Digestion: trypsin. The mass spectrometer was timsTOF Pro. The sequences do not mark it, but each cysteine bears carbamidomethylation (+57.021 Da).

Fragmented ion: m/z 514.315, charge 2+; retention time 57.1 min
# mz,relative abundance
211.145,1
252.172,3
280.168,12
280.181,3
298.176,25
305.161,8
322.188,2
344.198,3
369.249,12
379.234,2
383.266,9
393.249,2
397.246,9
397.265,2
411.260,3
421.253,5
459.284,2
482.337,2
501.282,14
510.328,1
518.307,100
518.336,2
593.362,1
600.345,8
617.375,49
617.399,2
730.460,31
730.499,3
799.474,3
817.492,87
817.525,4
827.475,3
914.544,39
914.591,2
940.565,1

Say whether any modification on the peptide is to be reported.
No, there is none to report.

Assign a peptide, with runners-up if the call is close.
IPSIVFPVR (confidence 0.95)

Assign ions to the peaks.
y_4 at 518.307; y_7 at 817.492; y_5 at 617.375; y_8 at 914.544; y_6 at 730.460; b_3 at 298.176; y_4-NH3 at 501.282; b_3-H2O at 280.168; a_4 at 383.266; internal PSIV at 397.246; y_5-NH3 at 600.345; y_7-H2O at 799.474; internal VFP at 344.198; b_4 at 411.260; b_4-H2O at 393.249; b_5 at 510.328; b_2 at 211.145

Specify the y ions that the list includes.
y4, y5, y6, y7 and y8.

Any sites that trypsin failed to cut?
Zero.